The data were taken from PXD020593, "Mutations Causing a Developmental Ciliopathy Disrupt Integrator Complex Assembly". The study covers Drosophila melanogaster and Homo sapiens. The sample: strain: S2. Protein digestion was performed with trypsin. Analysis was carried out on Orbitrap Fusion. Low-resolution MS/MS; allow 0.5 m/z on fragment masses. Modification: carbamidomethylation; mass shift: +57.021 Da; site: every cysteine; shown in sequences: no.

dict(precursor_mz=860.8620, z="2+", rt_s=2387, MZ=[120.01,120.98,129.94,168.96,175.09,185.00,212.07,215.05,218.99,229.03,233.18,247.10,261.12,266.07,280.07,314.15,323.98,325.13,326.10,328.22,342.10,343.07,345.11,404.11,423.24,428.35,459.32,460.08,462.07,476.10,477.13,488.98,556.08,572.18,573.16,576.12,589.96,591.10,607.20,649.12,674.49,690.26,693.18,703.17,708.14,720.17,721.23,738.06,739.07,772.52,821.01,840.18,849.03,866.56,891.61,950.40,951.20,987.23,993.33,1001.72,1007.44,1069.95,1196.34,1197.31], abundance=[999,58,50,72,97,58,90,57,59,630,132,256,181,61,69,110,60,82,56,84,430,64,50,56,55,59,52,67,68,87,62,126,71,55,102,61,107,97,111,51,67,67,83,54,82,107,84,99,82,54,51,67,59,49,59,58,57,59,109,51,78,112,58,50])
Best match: NNIFTFDDDNMFLD (prob. 90%)
Mods: none
Error: +0.5 ppm
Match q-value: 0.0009
Source protein: E3 ubiquitin-protein ligase Iruka (Iru, Q9VHI7)
Protein's organism: Drosophila melanogaster
Precursor neutral mass: 1719.709 Da
Order taken from the database: F4-N10, M11-F12, L13-D14
Fragment assignments:
120.01,Imm-F
212.07,b(2)-17
229.03,b(2)
247.10,y(2)
314.15,a(3)
325.13,b(3)-17
342.10,b(3)
572.18,b(5)-18
573.16,b(5)-17
720.17,b(6)-17
950.40,b(8)-17
1196.34,b(10)
1197.31,b(10) iso1